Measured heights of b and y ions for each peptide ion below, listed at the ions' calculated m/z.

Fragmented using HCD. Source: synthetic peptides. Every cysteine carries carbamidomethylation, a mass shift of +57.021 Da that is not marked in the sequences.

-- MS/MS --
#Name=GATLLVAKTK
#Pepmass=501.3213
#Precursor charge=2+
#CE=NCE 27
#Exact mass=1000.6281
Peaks
129.066(7) "b2"
147.113(7) "y1"
230.114(40) "b3"
248.160(10) "y2"
330.226(4) "y6²⁺"
343.198(24) "b4"
376.255(10) "y3"
386.768(11) "y7²⁺"
437.292(43) "y8²⁺"
447.293(33) "y4"
456.282(13) "b5"
472.811(7) "y9²⁺"
546.361(79) "y5"
555.350(6) "b6"
626.387(4) "b7"
659.445(100) "y6"
772.529(33) "y7"
855.530(6) "b9"
873.577(15) "y8"

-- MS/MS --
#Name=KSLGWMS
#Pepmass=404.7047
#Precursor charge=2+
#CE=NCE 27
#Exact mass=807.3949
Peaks
106.050(100) "y1"
216.134(4) "b2"
237.090(31) "y2"
329.218(10) "b3"
386.240(22) "b4"
572.319(82) "b5"
703.360(44) "b6"

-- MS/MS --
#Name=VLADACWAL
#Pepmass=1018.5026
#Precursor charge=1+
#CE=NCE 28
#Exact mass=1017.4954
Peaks
213.160(12) "b2"
284.197(11) "b3"
389.218(22) "y3"
399.224(48) "b4"
470.261(56) "b5"
549.249(44) "y4"
630.292(100) "b6"
806.350(8) "y7"
816.371(79) "b7"
887.408(66) "b8"

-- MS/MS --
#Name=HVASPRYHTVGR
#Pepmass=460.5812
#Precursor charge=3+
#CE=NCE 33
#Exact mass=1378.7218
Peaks
175.119(6) "y1"
232.140(1) "y2"
237.135(17) "b2"
331.209(1) "y3"
432.257(2) "y4"
493.270(5) "y8²⁺"
525.267(1) "b9²⁺"
536.786(8) "y9²⁺"
569.315(2) "y5"
572.305(100) "y10²⁺"
603.312(1) "b11²⁺"
621.839(59) "y11²⁺"
732.379(4) "y6"

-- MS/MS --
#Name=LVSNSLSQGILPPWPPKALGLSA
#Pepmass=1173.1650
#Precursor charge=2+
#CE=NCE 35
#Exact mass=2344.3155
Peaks
177.087(2) "y2"
213.160(9) "b2"
300.192(3) "b3"
414.235(2) "b4"
460.277(1) "y5"
501.267(6) "b5"
531.314(1) "y6"
614.351(3) "b6"
659.409(6) "y7"
701.383(2) "b7"
756.461(13) "y8"
829.441(2) "b8"
853.514(100) "y9"
886.463(5) "b9"
999.547(2) "b10"
1039.594(6) "y10"
1112.631(1) "b11"
1136.646(4) "y11"
1233.699(45) "y12"
1346.783(3) "y13"
1516.889(1) "y15"
1731.979(1) "y17"

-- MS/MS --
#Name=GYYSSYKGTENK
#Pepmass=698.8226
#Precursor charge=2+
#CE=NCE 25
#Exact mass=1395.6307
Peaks
147.113(21) "y1"
221.092(31) "b2"
261.156(43) "y2"
384.155(33) "b3"
471.187(13) "b4"
507.249(26) "y9²⁺"
548.267(34) "y5"
588.780(100) "y10²⁺"
670.312(16) "y11²⁺"
676.362(17) "y6"
839.426(19) "y7"
926.458(37) "y8"
1013.490(56) "y9"
1136.490(39) "b10"
1176.553(32) "y10"

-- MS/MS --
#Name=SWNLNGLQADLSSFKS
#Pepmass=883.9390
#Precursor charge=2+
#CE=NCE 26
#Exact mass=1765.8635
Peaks
234.145(25) "y2"
274.119(85) "b2"
381.213(17) "y3"
388.162(77) "b3"
468.245(24) "y4"
501.246(40) "b4"
555.277(47) "y5"
615.289(12) "b5"
668.361(20) "y6"
672.310(15) "b6"
747.383(17) "y14²⁺"
783.388(30) "y7"
785.394(11) "b7"
831.418(8) "b15²⁺"
840.423(8) "y15²⁺"
854.425(58) "y8"
982.484(64) "y9"
984.490(9) "b9"
1095.568(31) "y10"
1152.589(69) "y11"
1266.632(100) "y12"
1379.717(38) "y13"
1493.759(22) "y14"

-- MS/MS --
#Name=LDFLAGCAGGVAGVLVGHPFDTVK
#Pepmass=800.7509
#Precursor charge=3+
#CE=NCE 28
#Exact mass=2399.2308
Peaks
147.113(9) "y1"
229.118(16) "b2"
347.229(6) "y3"
376.187(76) "b3"
489.271(16) "b4"
556.809(6) "y10²⁺"
560.308(17) "b5"
670.372(7) "y13²⁺"
706.377(22) "y6"
719.906(5) "y14²⁺"
748.417(8) "y15²⁺"
776.928(37) "y16²⁺"
812.446(29) "y17²⁺"
843.436(9) "y7"
892.462(25) "y18²⁺"
900.457(29) "y8"
920.972(100) "y19²⁺"
956.491(83) "y20²⁺"
999.526(12) "y9"
1013.033(17) "y21²⁺"
1112.610(15) "y10"
1211.678(5) "y11"
1268.700(10) "y12"
1339.737(15) "y13"

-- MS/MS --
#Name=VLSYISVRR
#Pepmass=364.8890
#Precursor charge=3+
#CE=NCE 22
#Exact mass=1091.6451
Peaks
175.119(3) "y1"
213.160(7) "b2"
259.164(1) "y4²⁺"
300.192(1) "b3"
315.706(2) "y5²⁺"
397.238(4) "y6²⁺"
440.754(100) "y7²⁺"
463.255(1) "b4"
497.296(38) "y8²⁺"
517.320(1) "y4"
630.405(1) "y5"

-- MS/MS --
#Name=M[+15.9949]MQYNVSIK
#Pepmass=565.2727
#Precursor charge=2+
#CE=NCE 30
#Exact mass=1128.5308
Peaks
147.113(47) "y1"
260.197(21) "y2"
279.083(28) "b2"
347.229(61) "y3"
407.142(33) "b3"
446.297(19) "y4"
560.340(33) "y5"
570.205(2) "b4"
723.404(93) "y6"
783.316(10) "b6"
851.462(100) "y7"
982.503(29) "y8"

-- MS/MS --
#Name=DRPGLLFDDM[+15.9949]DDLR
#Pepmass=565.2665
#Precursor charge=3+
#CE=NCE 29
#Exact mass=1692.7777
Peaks
175.119(6) "y1"
270.150(2) "b5²⁺"
272.135(9) "b2"
288.203(26) "y2"
326.692(7) "b6²⁺"
333.150(4) "y5²⁺"
390.663(8) "y6²⁺"
400.227(8) "b7²⁺"
403.230(8) "y3"
426.210(6) "b4"
448.177(6) "y7²⁺"
457.740(1) "b8²⁺"
515.254(1) "b9²⁺"
518.257(19) "y4"
521.711(18) "y8²⁺"
539.294(75) "b5"
578.253(2) "y9²⁺"
588.771(1) "b10²⁺"
652.378(100) "b6"
665.292(14) "y5"
711.832(2) "y12²⁺"
780.319(21) "y6"
799.446(13) "b7"
895.346(41) "y7"
914.473(7) "b8"
1029.500(4) "b9"
1042.415(17) "y8"
1155.499(1) "y9"

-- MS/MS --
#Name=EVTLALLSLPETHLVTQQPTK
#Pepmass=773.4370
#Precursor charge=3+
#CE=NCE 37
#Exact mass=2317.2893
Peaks
147.113(19) "y1"
229.118(44) "b2"
248.160(17) "y2"
330.166(42) "b3"
345.213(100) "y3"
443.250(10) "b4"
473.272(9) "y4"
514.287(17) "b5"
526.298(11) "y9²⁺"
576.822(14) "y10²⁺"
601.330(9) "y5"
627.371(4) "b6"
641.344(4) "y11²⁺"
689.870(84) "y12²⁺"
702.378(46) "y6"
740.455(2) "b7"
746.412(16) "y13²⁺"
789.928(8) "y14²⁺"
801.446(41) "y7"
846.470(8) "y15²⁺"
903.012(3) "y16²⁺"
914.531(30) "y8"
938.531(2) "y17²⁺"
1051.589(19) "y9"
1152.637(13) "y10"
1281.680(6) "y11"
1378.733(54) "y12"
1491.817(4) "y13"
1578.849(5) "y14"

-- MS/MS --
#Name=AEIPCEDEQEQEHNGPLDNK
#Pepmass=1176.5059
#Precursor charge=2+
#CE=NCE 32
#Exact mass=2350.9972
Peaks
147.113(1) "y1"
201.087(36) "b2"
261.156(36) "y2"
314.171(6) "b3"
376.183(11) "y3"
411.224(2) "b4"
586.320(12) "y5"
643.341(19) "y6"
757.384(16) "y7"
891.382(6) "y15²⁺"
894.443(19) "y8"
971.398(9) "y16²⁺"
1019.924(100) "y17²⁺"
1023.485(10) "y9"
1076.466(12) "y18²⁺"
1151.544(6) "y10"
1280.587(11) "y11"
1408.645(6) "y12"
1537.688(5) "y13"
1652.715(7) "y14"

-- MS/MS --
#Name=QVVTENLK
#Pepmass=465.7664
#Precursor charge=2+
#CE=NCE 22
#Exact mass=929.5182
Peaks
147.113(4) "y1"
228.134(18) "b2"
260.197(3) "y2"
302.669(6) "y5²⁺"
327.203(2) "b3"
352.203(43) "y6²⁺"
374.240(11) "y3"
503.282(25) "y4"
604.330(100) "y5"
703.398(81) "y6"
784.420(1) "b7"
802.467(4) "y7"